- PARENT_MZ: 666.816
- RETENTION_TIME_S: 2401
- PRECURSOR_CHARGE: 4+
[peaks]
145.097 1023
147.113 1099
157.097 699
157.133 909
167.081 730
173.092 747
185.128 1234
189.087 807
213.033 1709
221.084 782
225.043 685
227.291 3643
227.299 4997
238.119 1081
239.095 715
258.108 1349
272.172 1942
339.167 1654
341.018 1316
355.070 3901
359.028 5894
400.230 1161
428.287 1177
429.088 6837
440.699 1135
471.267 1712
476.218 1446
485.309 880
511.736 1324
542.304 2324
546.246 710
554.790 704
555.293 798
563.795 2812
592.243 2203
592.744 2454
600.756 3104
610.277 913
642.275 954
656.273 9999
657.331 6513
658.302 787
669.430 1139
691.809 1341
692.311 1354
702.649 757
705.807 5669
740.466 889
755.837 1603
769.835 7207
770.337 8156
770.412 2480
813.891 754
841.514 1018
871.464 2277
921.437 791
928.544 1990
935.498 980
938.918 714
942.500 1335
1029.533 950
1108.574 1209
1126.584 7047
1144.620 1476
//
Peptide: RDDDGALHAAC[+57.0215]Q[+0.9840]VQPSATLDAAQPR [0.95]
Theoretical neutral mass: 2663.2358 Da
Backbone bonds with an ion: 15 of 24
Protein: Extracellular superoxide dismutase [Cu-Zn] (SOD3, P08294)
Protein positions: 53-77
Taxon: Homo sapiens
Identified fragments: y2 = 272.172, y3 = 400.230, y4 = 471.267, y5 = 542.304, y6 = 657.331, y7 = 770.412, y8 = 871.464, y9 = 942.500, y10 = 1029.533, y11 = 1126.584, y11 2+ = 563.795, b8 2+ = 440.699, b9 2+ = 476.218, b10 2+ = 511.736, b12 2+ = 656.273, b13 2+ = 705.807, b14 2+ = 769.835, y11-H2O = 1108.574, y11-H2O 2+ = 554.790, b18-H2O 2+ = 938.918, int AT-CO = 145.097, int AL-CO = 157.133, int AT = 173.092, int AL = 185.128, int DAA = 258.108, y11-H2O 2+ M+1 = 555.293, b14 2+ M+1 = 770.337

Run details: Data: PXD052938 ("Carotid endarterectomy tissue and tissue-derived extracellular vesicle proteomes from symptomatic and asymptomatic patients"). The sample was sourced from Homo sapiens. The sample was digested using trypsin. Spectra from Orbitrap Exploris 480, fragmentation method HCD.